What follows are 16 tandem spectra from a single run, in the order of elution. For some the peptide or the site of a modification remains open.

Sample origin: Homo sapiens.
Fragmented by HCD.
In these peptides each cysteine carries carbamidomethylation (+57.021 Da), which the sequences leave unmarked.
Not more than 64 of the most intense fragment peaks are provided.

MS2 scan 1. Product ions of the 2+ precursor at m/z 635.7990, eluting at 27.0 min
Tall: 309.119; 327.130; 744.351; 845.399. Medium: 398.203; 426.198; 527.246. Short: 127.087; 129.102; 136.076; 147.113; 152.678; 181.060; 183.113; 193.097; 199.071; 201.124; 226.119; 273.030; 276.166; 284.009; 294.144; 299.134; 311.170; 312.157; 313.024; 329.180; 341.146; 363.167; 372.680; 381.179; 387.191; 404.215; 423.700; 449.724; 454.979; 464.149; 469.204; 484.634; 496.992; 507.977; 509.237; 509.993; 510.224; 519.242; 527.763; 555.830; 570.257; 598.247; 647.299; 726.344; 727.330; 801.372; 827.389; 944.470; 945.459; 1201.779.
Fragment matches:
ion	m/z
y1	147.113
y3	404.215
y4	519.242
y5	647.299
y6	744.351
y6(2+)	372.680
y7	845.399
y8	944.470
b2	199.071
b3	327.130
b4	426.198
b5	527.246
y1-18	129.102
y3-17	387.191
y6-18	726.344
y6-17	727.330
y7-18	827.389
y9-18(2+)	527.763
b2-18	181.060
b3-18	309.119
b5-18	509.237
b5-17	510.224
a3	299.134
a4	398.203
internal VT-18	183.113
internal VT	201.124
internal PQ	226.119
internal QVT-18	311.170
internal QVT	329.180
internal PQD	341.146
internal PQDQ	469.204
internal PQDQE	598.247
Best match: (pyro)-QSQVTPQDQEK, 0.99
Theoretical neutral mass: 1269.5837 Da
Matched intensity: 88%
Cleavages seen: 8 of 10
Protein: Cleavage stimulation factor subunit 2 tau variant (CSTF2T, Q9H0L4)
Precursor neutral mass: 1269.583 Da
Order not shown by the fragments: Q1-S2, Q9-E10

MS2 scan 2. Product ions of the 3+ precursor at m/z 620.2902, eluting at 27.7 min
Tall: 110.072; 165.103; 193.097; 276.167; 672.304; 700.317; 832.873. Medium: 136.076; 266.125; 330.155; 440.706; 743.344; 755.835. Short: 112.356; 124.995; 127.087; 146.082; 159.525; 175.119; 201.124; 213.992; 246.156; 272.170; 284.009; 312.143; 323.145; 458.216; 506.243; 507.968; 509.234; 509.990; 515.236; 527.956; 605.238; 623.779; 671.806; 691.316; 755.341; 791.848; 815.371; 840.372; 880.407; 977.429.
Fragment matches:
ion	m/z
y1	175.119
y2	276.167
y6	672.304
y7	743.344
y8	880.407
y8(2+)	440.706
y9(2+)	509.234
y12(2+)	671.806
y13(2+)	700.317
y15(2+)	832.873
y13-18(2+)	691.316
y14-18(2+)	755.341
y14-17(2+)	755.835
internal HQ	266.125
internal HQG	323.145
imm(H)	110.072
Best match: PPHQGPPMHHASGHDTR, 0.99
Theoretical neutral mass: 1857.8441 Da
Matched intensity: 60%
Cleavages seen: 9 of 16
Protein: Cleavage stimulation factor subunit 2 tau variant (CSTF2T, Q9H0L4)
Precursor neutral mass: 1857.849 Da
Order not shown by the fragments: H3-Q4, P6-M8, S12-D15

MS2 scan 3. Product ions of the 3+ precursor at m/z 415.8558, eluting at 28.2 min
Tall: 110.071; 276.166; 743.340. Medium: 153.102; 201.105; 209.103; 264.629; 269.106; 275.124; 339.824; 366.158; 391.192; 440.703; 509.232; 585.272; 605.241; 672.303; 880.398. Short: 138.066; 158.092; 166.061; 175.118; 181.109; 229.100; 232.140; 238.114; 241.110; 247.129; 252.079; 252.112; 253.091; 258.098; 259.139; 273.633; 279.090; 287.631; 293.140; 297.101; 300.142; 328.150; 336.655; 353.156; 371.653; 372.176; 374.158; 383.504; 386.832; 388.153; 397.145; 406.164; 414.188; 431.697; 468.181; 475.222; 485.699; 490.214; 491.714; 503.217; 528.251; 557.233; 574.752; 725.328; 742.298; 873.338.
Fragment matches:
ion	m/z
y1	175.118
y2	276.166
y3	391.192
y4	528.251
y4(2+)	264.629
y5	585.272
y5(2+)	293.140
y6	672.303
y6(2+)	336.655
y7	743.340
y7(2+)	372.176
y8	880.398
y8(2+)	440.703
y9(2+)	509.232
y9(3+)	339.824
y10(2+)	574.752
y10(3+)	383.504
b2	229.100
b3	366.158
b4	503.217
b4(2+)	252.112
b5(2+)	287.631
b9(2+)	485.699
y1-17	158.092
y2-17	259.139
y7-18	725.328
y8-18(2+)	431.697
a2	201.105
a4	475.222
internal HA-28	181.109
internal HA	209.103
internal MH-28	241.110
internal HH-28	247.129
internal HD	253.091
internal MH	269.106
internal HH	275.124
internal HASG	353.156
internal SGHD	397.145
internal MHH	406.164
imm(H)	110.071
Best match: PMHHASGHDTR, 0.99
Theoretical neutral mass: 1244.5469 Da
Matched intensity: 80%
Cleavages seen: 10 of 10
Protein: Cleavage stimulation factor subunit 2 tau variant (CSTF2T, Q9H0L4)
Precursor neutral mass: 1244.546 Da
Order not shown by the fragments: none

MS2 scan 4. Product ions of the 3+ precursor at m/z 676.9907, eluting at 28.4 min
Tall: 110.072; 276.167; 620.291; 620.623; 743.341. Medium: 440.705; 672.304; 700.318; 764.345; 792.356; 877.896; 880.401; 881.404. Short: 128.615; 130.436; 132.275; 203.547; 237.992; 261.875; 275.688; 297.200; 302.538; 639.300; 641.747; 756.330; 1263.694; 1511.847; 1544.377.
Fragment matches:
ion	m/z
y2	276.167
y6	672.304
y7	743.341
y8	880.401
y8(2+)	440.705
y13(2+)	700.318
y14(2+)	764.345
y16(2+)	881.404
y17(3+)	620.291
imm(H)	110.072
y17(3+) isotope	620.623
Best match: LGPPHQGPPMHHASGHDTR, 0.90
Theoretical neutral mass: 2027.9497 Da
Matched intensity: 72%
Cleavages seen: 8 of 18
Protein: Cleavage stimulation factor subunit 2 tau variant (CSTF2T, Q9H0L4)
Precursor neutral mass: 2027.950 Da
Order not shown by the fragments: L1-G2, P4-H5, G7-H11, S14-D17, T18-R19

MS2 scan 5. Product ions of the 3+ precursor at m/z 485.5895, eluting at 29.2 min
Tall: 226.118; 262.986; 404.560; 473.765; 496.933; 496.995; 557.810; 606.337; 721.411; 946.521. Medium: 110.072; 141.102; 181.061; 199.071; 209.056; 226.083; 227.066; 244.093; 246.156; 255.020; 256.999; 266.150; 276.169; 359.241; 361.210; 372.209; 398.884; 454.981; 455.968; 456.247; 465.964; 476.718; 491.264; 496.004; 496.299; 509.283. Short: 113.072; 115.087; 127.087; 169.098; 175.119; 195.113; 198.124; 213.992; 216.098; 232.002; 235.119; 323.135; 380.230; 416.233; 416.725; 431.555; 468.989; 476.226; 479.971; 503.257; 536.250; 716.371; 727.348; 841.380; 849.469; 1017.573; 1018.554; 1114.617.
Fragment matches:
ion	m/z
y1	175.119
y2	246.156
y3	359.241
y4	496.299
y6	721.411
y6(2+)	361.210
y7	849.469
y8	946.521
y8(2+)	473.765
y9(2+)	509.283
y10	1114.617
y10(2+)	557.810
y10(3+)	372.209
y11(2+)	606.337
y11(3+)	404.560
b2	244.093
y7-17(2+)	416.725
b2-18	226.083
b2-17	227.066
b3-18	323.135
a2	216.098
internal PA-28	141.102
internal PA	169.098
internal PP	195.113
internal PQ-28	198.124
internal PQ	226.118
internal PPA	266.150
internal PPAPQ	491.264
imm(H)	110.072
Best match: Q(deam)NPPAPQPQHLAR, 0.65; alternatively QN(deam)PPAPQPQHLAR, 0.35
The fragments leave the site open.
Protein: Cleavage stimulation factor subunit 2 tau variant (CSTF2T, Q9H0L4)
Precursor neutral mass: 1453.747 Da

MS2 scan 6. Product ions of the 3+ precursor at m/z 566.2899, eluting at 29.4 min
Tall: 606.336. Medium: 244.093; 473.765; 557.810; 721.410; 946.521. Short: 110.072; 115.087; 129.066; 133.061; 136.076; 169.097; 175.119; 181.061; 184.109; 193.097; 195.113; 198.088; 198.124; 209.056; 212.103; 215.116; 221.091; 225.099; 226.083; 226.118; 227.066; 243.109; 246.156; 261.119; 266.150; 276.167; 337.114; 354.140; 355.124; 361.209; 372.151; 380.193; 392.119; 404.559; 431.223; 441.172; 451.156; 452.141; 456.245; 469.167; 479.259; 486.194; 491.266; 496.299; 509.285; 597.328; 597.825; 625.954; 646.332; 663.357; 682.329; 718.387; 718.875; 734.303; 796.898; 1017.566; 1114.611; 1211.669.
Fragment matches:
ion	m/z
y1	175.119
y2	246.156
y4	496.299
y6	721.410
y6(2+)	361.209
y8	946.521
y8(2+)	473.765
y9	1017.566
y9(2+)	509.285
y10	1114.611
y10(2+)	557.810
y11	1211.669
y11(2+)	606.336
y12(2+)	663.357
b2	244.093
b3	372.151
b4	486.194
y11-17(2+)	597.825
y13-17(2+)	718.875
b2-18	226.083
b2-17	227.066
b3-18	354.140
b3-17	355.124
b4-17	469.167
internal PA	169.097
internal NP-28	184.109
internal PP	195.113
internal PQ-28	198.124
internal NP	212.103
internal QN-28	215.116
internal PQ	226.118
internal QN	243.109
internal PPA	266.150
internal NPPA	380.193
imm(H)	110.072
Best match: N(deam)QQNPPAPQPQHLAR, 0.40; alternatively NQ(deam)QNPPAPQPQHLAR, 0.30; alternatively NQQ(deam)NPPAPQPQHLAR, 0.30
The fragments leave the site open.
Protein: Cleavage stimulation factor subunit 2 tau variant (CSTF2T, Q9H0L4)
Precursor neutral mass: 1695.848 Da

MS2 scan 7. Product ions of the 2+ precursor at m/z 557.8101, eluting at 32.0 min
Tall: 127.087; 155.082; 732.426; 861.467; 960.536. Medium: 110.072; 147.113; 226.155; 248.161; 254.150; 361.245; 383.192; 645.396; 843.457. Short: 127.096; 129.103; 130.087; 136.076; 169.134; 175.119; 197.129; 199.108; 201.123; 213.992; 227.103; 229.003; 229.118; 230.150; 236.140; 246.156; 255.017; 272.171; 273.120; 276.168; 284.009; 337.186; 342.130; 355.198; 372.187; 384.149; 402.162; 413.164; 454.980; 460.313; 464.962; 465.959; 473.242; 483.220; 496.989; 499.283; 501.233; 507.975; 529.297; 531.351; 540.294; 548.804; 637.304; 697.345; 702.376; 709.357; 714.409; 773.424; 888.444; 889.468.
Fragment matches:
ion	m/z
y1	147.113
y2	248.161
y3	361.245
y4	460.313
y5	531.351
y6	645.396
y7	732.426
y8	861.467
y9	960.536
y10(2+)	529.297
b2	155.082
b3	254.150
b4	383.192
y1-18	129.103
y1-17	130.087
y2-18	230.150
y7-18	714.409
y8-18	843.457
b3-18	236.140
a2	127.087
a3	226.155
a4	355.198
p-18(2+)	548.804
internal PV-28	169.134
internal PV	197.129
internal VE-28	201.123
internal VE	229.118
internal SNA	273.120
internal SNAV	372.187
internal ESNA	402.162
Best match: GPVESNAVLTK, 0.99
Theoretical neutral mass: 1113.6030 Da
Matched intensity: 84%
Cleavages seen: 10 of 10
Protein: Cleavage stimulation factor subunit 3 (CSTF3, Q12996)
Precursor neutral mass: 1113.606 Da
Order not shown by the fragments: none

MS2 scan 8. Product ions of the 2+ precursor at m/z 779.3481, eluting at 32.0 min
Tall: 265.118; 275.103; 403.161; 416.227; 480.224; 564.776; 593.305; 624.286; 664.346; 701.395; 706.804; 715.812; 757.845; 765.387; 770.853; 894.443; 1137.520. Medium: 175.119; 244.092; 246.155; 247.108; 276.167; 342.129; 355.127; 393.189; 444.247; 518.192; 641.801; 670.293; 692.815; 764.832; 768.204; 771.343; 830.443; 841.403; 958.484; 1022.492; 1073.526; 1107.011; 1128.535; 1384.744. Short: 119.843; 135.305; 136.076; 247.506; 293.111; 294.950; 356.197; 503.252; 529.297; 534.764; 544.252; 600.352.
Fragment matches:
ion	m/z
y1	175.119
y3	393.189
y4	480.224
y5	593.305
y6	664.346
y7	765.387
y8	894.443
y9	1022.492
y10	1137.520
b2	293.111
y4-64	416.227
y7-64	701.395
y10-64	1073.526
y11-18(2+)	624.286
b2-18	275.103
b3-18	403.161
b4-18	518.192
a2	265.118
internal QD	244.092
imm(Y)	136.076
Best match: EYQDQETALSAM(ox)R, 0.99
Theoretical neutral mass: 1556.6777 Da
Matched intensity: 55%
Cleavages seen: 10 of 12
Precursor neutral mass: 1556.682 Da
Order not shown by the fragments: E1-Y2, A11-M12

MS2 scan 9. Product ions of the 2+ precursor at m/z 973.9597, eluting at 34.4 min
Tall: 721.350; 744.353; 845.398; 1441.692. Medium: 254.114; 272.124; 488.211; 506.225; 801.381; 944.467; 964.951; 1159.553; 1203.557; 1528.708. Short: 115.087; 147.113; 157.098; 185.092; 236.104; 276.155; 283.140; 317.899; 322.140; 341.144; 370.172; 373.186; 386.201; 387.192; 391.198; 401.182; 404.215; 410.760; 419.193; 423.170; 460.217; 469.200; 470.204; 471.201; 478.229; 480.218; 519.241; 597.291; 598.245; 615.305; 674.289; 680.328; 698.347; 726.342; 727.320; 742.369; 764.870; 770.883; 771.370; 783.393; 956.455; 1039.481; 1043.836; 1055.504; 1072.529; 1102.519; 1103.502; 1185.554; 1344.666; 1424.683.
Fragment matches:
ion	m/z
y1	147.113
y2	276.155
y3	404.215
y4	519.241
y6	744.353
y7	845.398
y8	944.467
y9	1072.529
y10	1159.553
y13	1441.692
y13(2+)	721.350
y14(2+)	764.870
b2	185.092
b3	272.124
b4	419.193
b5	506.225
b11	1102.519
b12	1203.557
y3-18	386.201
y3-17	387.192
y6-18	726.342
y6-17	727.320
y9-17	1055.504
b3-18	254.114
b4-18	401.182
b5-18	488.211
b12-18	1185.554
a2	157.098
a4	391.198
a5	478.229
p-18(2+)	964.951
internal PGQ	283.140
internal SSF	322.140
internal PQD	341.144
internal SPGQ	370.172
internal PQDQE	598.245
Best match: PSSFSPGQSQVTPQDQEK, 0.99
Theoretical neutral mass: 1945.9017 Da
Matched intensity: 82%
Cleavages seen: 13 of 17
Protein: Cleavage stimulation factor subunit 2 tau variant (CSTF2T, Q9H0L4)
Precursor neutral mass: 1945.905 Da
Order not shown by the fragments: P1-S2, P6-Q8, P13-Q14

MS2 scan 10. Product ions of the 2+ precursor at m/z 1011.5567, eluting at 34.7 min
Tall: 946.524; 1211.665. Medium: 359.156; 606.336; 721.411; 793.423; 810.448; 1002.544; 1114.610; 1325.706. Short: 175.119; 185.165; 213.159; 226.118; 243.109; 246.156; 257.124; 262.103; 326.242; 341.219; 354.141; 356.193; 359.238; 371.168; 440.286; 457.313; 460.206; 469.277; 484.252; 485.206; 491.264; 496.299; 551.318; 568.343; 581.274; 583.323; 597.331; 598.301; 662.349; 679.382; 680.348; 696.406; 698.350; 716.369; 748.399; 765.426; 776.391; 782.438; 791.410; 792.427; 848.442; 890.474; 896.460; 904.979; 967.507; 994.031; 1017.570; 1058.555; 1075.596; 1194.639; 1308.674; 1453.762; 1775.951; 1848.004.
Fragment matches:
ion	m/z
y1	175.119
y2	246.156
y3	359.238
y4	496.299
y6	721.411
y8	946.524
y9	1017.570
y10	1114.610
y11	1211.665
y11(2+)	606.336
y12	1325.706
y13	1453.762
y14(2+)	791.410
y15(2+)	848.442
y16(2+)	904.979
b2	213.159
b3	326.242
b4	440.286
b5	568.343
b6	696.406
b7	810.448
b10	1075.596
b16	1775.951
y11-17	1194.639
y12-17	1308.674
y16-17(2+)	896.460
b5-17	551.318
b6-17	679.382
b7-18	792.427
b7-17	793.423
b8-17	890.474
b10-17	1058.555
a2	185.165
p-17(2+)	1002.544
internal PQ	226.118
internal NQ	243.109
internal QQ	257.124
internal LLN	341.219
internal LNQ	356.193
internal NQQ	371.168
internal LLNQ	469.277
internal LNQQ	484.252
internal PPAPQ	491.264
Best match: VLLNQQNPPAPQPQHLAR with an M+1 precursor, 0.90
Theoretical neutral mass: 2020.0966 Da
Matched intensity: 84%
Cleavages seen: 14 of 17
Protein: Cleavage stimulation factor subunit 2 tau variant (CSTF2T, Q9H0L4)
Precursor neutral mass: 2021.099 Da (M+1 peak)
Order not shown by the fragments: V1-L2, P11-Q12, P13-Q14

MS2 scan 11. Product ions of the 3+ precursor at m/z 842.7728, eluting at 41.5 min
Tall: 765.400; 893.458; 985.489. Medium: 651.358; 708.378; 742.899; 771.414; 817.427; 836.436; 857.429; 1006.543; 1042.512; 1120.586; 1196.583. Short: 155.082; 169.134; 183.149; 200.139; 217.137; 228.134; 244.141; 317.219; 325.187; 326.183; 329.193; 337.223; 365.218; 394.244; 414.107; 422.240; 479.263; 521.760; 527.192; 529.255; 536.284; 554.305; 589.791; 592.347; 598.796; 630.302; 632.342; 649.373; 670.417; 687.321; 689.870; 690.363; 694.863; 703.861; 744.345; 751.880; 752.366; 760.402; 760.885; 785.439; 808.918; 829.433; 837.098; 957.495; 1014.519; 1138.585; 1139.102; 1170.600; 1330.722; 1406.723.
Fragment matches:
ion	m/z
y3	329.193
y5	554.305
y6	651.358
y6(2+)	326.183
y7	708.378
y8	765.400
y9	836.436
y10	893.458
y11	1006.543
y12	1120.586
y14	1330.722
y16(2+)	742.899
y17(2+)	771.414
b2	244.141
b5	529.255
b6	630.302
b7	687.321
b8	744.345
b9	857.429
b10	985.489
b11	1042.512
b11(2+)	521.760
b13	1196.583
b13(2+)	598.796
b15	1406.723
b15(2+)	703.861
b16(2+)	760.885
b17(2+)	817.427
b13-18(2+)	589.791
b15-18(2+)	694.863
b16-18(2+)	751.880
b16-17(2+)	752.366
b17-17(2+)	808.918
a9	829.433
a10	957.495
a11	1014.519
p-17(3+)	837.098
internal GP	155.082
internal IN-28	200.139
internal IN	228.134
internal PIN	325.187
internal PGPI	365.218
internal PGPIN	479.263
internal PGPINI	592.347
Best match: SRGPMTGGIQGPGPINIGAGGPPQGPR, 0.99
Theoretical neutral mass: 2525.2921 Da
Matched intensity: 83%
Cleavages seen: 18 of 26
Protein: Cleavage stimulation factor subunit 2 tau variant (CSTF2T, Q9H0L4)
Precursor neutral mass: 2525.297 Da
Order not shown by the fragments: S1-R2, G3-M5, P12-G13, P14-I15, P23-Q24, G25-R27

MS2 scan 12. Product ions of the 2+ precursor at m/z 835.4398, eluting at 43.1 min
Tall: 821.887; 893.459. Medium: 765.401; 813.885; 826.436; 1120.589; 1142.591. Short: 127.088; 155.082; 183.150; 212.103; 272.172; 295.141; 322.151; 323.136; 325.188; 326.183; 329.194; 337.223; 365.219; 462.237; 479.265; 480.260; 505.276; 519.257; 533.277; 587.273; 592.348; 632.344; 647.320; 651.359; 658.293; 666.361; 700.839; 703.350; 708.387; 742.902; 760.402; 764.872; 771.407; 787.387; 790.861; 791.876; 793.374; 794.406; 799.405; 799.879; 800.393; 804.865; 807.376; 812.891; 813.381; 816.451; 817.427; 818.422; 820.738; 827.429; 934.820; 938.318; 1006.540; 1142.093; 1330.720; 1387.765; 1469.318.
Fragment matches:
ion	m/z
y2	272.172
y3	329.194
y6	651.359
y7	708.387
y8	765.401
y10	893.459
y11	1006.540
y12	1120.589
y14	1330.720
y15	1387.765
y16(2+)	742.902
y17(2+)	771.407
b4-18	322.151
b4-17	323.136
b6-17	533.277
b7-17	647.320
b8-17	760.402
b9-17	817.427
p-18(2+)	826.436
internal GPG	212.103
internal PIN	325.188
internal PGPI	365.219
internal PGPIN	479.265
internal PGPINI	592.348
Best match: QGPGPINIGAGGPPQGPR, 0.99
Theoretical neutral mass: 1668.8696 Da
Matched intensity: 39%
Cleavages seen: 12 of 17
Protein: Cleavage stimulation factor subunit 2 tau variant (CSTF2T, Q9H0L4)
Precursor neutral mass: 1668.865 Da
Order not shown by the fragments: P5-I6, G9-A10, P13-Q15, P17-R18

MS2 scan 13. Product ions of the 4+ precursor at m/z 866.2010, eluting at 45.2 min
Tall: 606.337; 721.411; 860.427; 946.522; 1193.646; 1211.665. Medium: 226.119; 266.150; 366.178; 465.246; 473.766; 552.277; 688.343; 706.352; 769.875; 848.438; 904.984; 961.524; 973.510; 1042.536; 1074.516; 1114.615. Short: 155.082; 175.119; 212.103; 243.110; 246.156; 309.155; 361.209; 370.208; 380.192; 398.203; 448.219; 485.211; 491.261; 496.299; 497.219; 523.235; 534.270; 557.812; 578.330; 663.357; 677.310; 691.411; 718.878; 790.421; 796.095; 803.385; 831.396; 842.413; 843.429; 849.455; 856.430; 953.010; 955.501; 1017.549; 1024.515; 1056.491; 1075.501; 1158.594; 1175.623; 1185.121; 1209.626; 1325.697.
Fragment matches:
ion	m/z
y1	175.119
y2	246.156
y4	496.299
y6	721.411
y6(2+)	361.209
y8	946.522
y8(2+)	473.766
y9	1017.549
y10	1114.615
y10(2+)	557.812
y11	1211.665
y11(2+)	606.337
y12	1325.697
y12(2+)	663.357
y15(2+)	848.438
y16(2+)	904.984
y17(2+)	961.524
y22(2+)	1193.646
y22(3+)	796.095
y8-17(2+)	465.246
y13-17(2+)	718.878
y17-17(2+)	953.010
y22-17(2+)	1185.121
internal GP	155.082
internal PN	212.103
internal PQ	226.119
internal NQ	243.110
internal PPA	266.150
internal NPP	309.155
internal PGPN	366.178
internal NPPA	380.192
internal NQQN	485.211
internal PPAPQ	491.261
internal PGPNVL	578.330
Best match: (ac)-SGPGPGPGPGLCPGPNVLLNQQNPPAPQPQHLAR, 0.90
Theoretical neutral mass: 3460.7422 Da
Matched intensity: 67%
Cleavages seen: 13 of 33
Protein: Cleavage stimulation factor subunit 2 tau variant (CSTF2T, Q9H0L4)
Precursor neutral mass: 3460.775 Da
Order not shown by the fragments: S1-C12, P13-V17, N20-Q22, P27-Q28, P29-Q30, H31-L32

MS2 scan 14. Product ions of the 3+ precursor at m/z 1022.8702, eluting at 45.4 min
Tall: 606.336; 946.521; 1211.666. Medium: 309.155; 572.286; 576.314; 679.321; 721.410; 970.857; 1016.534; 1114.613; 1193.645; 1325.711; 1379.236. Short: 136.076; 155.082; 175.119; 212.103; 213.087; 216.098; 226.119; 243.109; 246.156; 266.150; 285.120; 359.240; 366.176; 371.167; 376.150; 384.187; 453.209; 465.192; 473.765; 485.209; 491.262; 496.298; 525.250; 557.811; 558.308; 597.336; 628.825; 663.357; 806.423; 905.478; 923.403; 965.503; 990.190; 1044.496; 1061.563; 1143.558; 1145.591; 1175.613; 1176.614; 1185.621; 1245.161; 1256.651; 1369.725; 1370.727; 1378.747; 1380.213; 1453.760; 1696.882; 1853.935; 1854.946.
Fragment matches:
ion	m/z
y1	175.119
y2	246.156
y3	359.240
y4	496.298
y6	721.410
y8	946.521
y8(2+)	473.765
y10	1114.613
y10(2+)	557.811
y11	1211.666
y11(2+)	606.336
y12	1325.711
y12(2+)	663.357
y13	1453.760
y22(2+)	1193.645
a3	226.119
internal PG	155.082
internal PN	212.103
internal NQ	243.109
internal PPA	266.150
internal NPP	309.155
internal PGPN	366.176
internal NQQ	371.167
internal NQQN	485.209
internal PPAPQ	491.262
internal PGLCP	525.250
Best match: (ac)-GPGPGLCPGPNVLLNQQNPPAPQPQHLAR, 0.90
Theoretical neutral mass: 3065.5618 Da
Matched intensity: 60%
Cleavages seen: 11 of 28
Protein: Cleavage stimulation factor subunit 2 tau variant (CSTF2T, Q9H0L4)
Precursor neutral mass: 3065.589 Da
Order not shown by the fragments: G1-C7, P8-Q16, P20-A21, P22-Q23, P24-Q25

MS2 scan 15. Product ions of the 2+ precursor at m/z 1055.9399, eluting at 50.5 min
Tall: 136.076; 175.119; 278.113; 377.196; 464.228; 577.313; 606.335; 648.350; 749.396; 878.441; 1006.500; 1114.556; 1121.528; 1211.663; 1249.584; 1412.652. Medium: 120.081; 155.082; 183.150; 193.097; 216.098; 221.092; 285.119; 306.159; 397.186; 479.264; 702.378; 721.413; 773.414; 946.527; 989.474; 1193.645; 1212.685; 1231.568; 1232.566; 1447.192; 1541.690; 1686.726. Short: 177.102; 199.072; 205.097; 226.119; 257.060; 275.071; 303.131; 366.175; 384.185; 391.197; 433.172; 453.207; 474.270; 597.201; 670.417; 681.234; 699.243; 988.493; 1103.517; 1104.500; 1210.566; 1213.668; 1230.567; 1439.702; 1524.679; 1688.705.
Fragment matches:
ion	m/z
y1	175.119
y2	306.159
y3	377.196
y4	464.228
y5	577.313
y6	648.350
y7	749.396
y8	878.441
y9	1006.500
y10	1121.528
y11	1249.584
y12	1412.652
y13	1541.690
b5	699.243
y9-18	988.493
y9-17	989.474
y10-18	1103.517
y10-17	1104.500
y11-18	1231.568
y11-17	1232.566
b5-18	681.234
internal GF-28	177.102
internal GF	205.097
imm(F)	120.081
imm(Y)	136.076
Best match: (ac)-YGFCEYQDQETALSAMR, 0.90
Theoretical neutral mass: 2109.8772 Da
Matched intensity: 60%
Cleavages seen: 13 of 16
Precursor neutral mass: 2109.865 Da
Order not shown by the fragments: Y1-C4

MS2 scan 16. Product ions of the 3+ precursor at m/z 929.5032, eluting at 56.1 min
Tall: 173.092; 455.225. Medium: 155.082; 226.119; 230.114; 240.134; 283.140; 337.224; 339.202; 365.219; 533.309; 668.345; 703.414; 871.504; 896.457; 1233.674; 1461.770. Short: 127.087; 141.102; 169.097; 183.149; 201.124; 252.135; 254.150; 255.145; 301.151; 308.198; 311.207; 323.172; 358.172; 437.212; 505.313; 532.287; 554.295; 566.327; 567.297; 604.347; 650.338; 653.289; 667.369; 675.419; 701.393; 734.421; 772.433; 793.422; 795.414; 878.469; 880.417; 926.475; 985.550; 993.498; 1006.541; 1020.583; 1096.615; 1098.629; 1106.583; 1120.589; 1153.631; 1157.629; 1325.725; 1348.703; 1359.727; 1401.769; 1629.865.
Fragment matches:
ion	m/z
y2	173.092
y3	230.114
y4	301.151
y5	358.172
y6	455.225
y7	554.295
y10	793.422
y14	1157.629
y16	1325.725
b7	795.414
b8	896.457
b9	993.498
b10	1106.583
b13	1348.703
b14	1461.770
b16	1629.865
y2-18	155.082
y4-18	283.140
a2	201.124
internal APG	226.119
internal PAA	240.134
internal PGP	252.135
internal VPG	254.150
internal IPP	308.198
internal PAPG	323.172
internal PIQ	339.202
internal PGPI	365.219
internal PAPGPI	533.309
internal PIQGGI	566.327
internal PPLMQ	567.297
internal PPLMQT	668.345
Best match: DIPPLMQTPIQGGIPAPGPIPAAVPGAGPG, 0.90
Theoretical neutral mass: 2785.4837 Da
Matched intensity: 64%
Cleavages seen: 14 of 29
Protein: Cleavage stimulation factor subunit 2 tau variant (CSTF2T, Q9H0L4)
Precursor neutral mass: 2785.488 Da
Order not shown by the fragments: D1-Q7, Q11-G13, P15-A16, P17-I20, P21-A23, P29-G30